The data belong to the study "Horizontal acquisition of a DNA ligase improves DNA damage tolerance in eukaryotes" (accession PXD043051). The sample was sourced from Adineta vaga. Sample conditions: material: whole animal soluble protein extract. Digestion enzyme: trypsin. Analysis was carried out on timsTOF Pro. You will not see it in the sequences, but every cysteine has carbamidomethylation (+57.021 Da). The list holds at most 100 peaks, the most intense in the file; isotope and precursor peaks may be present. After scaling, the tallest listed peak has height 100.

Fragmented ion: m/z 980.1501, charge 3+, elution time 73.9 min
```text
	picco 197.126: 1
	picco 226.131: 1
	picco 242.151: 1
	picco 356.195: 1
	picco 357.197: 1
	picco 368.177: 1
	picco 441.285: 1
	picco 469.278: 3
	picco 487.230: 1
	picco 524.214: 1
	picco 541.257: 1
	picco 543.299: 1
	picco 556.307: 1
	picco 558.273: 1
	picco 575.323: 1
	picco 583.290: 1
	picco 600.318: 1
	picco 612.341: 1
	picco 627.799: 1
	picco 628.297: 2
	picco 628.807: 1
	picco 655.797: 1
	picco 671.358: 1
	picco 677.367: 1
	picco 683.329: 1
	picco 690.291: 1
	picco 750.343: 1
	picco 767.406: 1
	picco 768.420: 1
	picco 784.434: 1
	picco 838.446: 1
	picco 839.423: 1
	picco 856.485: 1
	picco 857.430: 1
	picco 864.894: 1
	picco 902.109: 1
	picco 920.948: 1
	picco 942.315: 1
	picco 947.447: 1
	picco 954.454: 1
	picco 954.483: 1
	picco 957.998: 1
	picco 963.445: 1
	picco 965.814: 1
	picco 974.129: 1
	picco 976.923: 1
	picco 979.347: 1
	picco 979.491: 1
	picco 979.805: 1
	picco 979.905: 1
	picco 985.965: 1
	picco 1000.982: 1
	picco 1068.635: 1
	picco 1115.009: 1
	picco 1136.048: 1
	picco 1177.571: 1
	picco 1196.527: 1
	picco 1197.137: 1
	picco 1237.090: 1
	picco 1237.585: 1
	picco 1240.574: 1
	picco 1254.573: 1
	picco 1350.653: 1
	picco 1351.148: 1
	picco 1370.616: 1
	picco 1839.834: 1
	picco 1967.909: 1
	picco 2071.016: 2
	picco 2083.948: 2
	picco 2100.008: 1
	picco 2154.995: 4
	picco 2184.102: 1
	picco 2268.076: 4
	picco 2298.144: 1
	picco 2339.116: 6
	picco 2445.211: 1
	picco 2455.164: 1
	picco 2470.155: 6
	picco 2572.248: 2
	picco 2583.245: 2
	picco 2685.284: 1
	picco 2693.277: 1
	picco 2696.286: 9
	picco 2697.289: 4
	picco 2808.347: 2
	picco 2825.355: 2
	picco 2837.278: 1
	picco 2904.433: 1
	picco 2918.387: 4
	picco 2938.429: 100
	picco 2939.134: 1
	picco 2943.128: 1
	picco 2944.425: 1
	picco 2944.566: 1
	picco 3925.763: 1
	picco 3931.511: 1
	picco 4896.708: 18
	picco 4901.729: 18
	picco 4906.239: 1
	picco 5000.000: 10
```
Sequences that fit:
1. LQNIMAIANELKTEDYHDYSTIEAR | 0.90
Mods: none
Precursor mass error: +3.6 ppm
Explained intensity: 58%
Bonds covered: 13 of 24
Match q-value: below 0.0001
Observed mass: 2937.428 Da
Fragment annotation: 2938.429 precursor, 2470.155 y21, 2339.116 y20, 2154.995 y18, 2268.076 y19, 469.278 b4, 2083.948 y17, 2825.355 y24, 2583.245 y22, 671.358 b6, 356.195 b3, 2100.008 b18, 600.318 b5, 2693.277 b23, 839.423 y7, 784.434 b7, 954.454 y8, 441.285 a4, 838.446 b8-17, 242.151 b2, 583.290 b5-17, 920.948 y15^2, 767.406 b7-17, 1254.573 y10